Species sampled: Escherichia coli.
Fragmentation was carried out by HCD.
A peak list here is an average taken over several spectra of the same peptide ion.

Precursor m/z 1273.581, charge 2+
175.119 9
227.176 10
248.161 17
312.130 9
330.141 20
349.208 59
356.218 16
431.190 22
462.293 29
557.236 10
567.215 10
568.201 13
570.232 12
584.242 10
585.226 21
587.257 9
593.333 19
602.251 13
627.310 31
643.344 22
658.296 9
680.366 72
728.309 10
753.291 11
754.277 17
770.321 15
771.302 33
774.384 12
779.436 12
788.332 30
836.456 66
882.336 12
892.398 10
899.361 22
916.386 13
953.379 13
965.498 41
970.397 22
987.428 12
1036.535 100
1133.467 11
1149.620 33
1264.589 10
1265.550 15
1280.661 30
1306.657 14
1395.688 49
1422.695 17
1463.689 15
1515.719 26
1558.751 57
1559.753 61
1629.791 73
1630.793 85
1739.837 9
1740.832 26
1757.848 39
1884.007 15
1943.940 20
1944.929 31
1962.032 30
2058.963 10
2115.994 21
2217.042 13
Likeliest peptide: NSQTGN[Deamidated]WQAYDMIAEGVSMITTK
Reliability: 0.85
Next best: NSQTGNWQ[Deamidated]AYDMIAEGVSMITTK - 0.10
Same sequence; the site is what is uncertain.
Modified residues: deamidation on N6; Source protein: Intermembrane phospholipid transport system binding protein MlaC (mlaC, P0ADV7); Species: Escherichia coli; Order not fixed by the main ion series: N1-Q3, T22-K23
Fragment annotation under the best match: 248.16 = y2, 312.13 = b3-H2O, 330.14 = b3, 349.21 = y3, 431.19 = b4, 462.29 = y4, 585.23 = b6-H2O, 593.33 = y5, 680.37 = y6, 771.30 = b7-H2O, 779.44 = y7, 836.46 = y8, 899.36 = b8-H2O, 965.50 = y9, 970.40 = b9-H2O, 1036.54 = y10, 1133.47 = b10-H2O, 1149.62 = y11, 1280.66 = y12, 1395.69 = y13, 1558.75 = y14, 1559.75 = y14 isotope, 1629.79 = y15, 1630.79 = y15 isotope, 1739.84 = y16-H2O, 1740.83 = y16-NH3, 1757.85 = y16, 1943.94 = y17, 1944.93 = y17 isotope, 2058.96 = y18, 2115.99 = y19, 2217.04 = y20